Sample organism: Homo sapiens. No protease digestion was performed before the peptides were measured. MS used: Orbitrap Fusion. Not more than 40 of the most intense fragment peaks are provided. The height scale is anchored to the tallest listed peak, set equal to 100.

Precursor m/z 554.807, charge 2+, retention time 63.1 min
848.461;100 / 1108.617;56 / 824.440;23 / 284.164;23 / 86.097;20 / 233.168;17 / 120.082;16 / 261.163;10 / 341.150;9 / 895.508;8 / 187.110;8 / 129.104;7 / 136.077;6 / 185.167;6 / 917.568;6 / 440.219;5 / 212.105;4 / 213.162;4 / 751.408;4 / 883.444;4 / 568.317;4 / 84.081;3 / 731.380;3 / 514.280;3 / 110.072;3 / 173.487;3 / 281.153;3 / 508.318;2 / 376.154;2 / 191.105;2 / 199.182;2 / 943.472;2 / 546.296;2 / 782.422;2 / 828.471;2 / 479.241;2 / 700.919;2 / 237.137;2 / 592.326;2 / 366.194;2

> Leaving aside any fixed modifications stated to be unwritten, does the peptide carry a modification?
Modifications to report: none.

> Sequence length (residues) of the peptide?
9 residues in total.

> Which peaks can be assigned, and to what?
m/z 281.15: y2+ +YV
m/z 508.32: y4+ +VK
m/z 751.41: y6+ +NE
m/z 848.46: y7+ +P
m/z 261.16: b2+ +FL
m/z 828.47: b7+
m/z 233.17: a2+
m/z 546.30: parent-NH3++
m/z 1108.62: parent+
m/z 212.11: int(PN)
m/z 341.15: int(PNE)
m/z 440.22: int(PNEV)
m/z 568.32: int(PNEVK)
m/z 731.38: int(PNEVKY)
m/z 84.08: Imm-K-NH3
m/z 86.10: Imm-L/I
m/z 120.08: Imm-F
m/z 136.08: Imm-Y

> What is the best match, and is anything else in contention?
FLPNEVKYV
Assignment confidence: firm

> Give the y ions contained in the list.
y2, y4, y6 and y7.